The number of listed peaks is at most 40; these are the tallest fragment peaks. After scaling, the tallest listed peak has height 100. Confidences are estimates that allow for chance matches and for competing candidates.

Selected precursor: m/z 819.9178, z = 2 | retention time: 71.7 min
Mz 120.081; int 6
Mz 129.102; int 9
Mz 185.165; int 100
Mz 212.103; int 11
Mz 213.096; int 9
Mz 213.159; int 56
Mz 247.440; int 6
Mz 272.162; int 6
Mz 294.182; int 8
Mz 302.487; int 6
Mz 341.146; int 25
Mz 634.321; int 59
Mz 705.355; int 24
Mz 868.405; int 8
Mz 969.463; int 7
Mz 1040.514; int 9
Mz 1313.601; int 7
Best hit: LVIGTDATYAPNEFK
Assignment confidence: 90%
PTMs: none
Molecular formula: C75H115N17O24
Mass error: -5.5 ppm
Explained intensity: 94%
Cleavages seen: 8 of 14
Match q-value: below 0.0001
Precursor neutral mass: 1637.821 Da
Residues whose order the peaks leave open: L1-V2, G4-D6, P11-E13, F14-K15
Ions assigned: imm. F 120.081, y1-H2O 129.102, a2 185.165, internal-PN 212.103, b2 213.159, internal-IGT 272.162, y2 294.182, internal-PNE 341.146, y5 634.321, y6 705.355, y7 868.405, y8 969.463, y9 1040.514, y12 1313.601

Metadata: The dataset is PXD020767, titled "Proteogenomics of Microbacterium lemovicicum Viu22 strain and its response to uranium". Sample source (organism): Microbacterium sp. LEw-1055. The sample: strain: Viu22. The enzyme used for digestion was trypsin. The mass spectrometer was Q Exactive HF.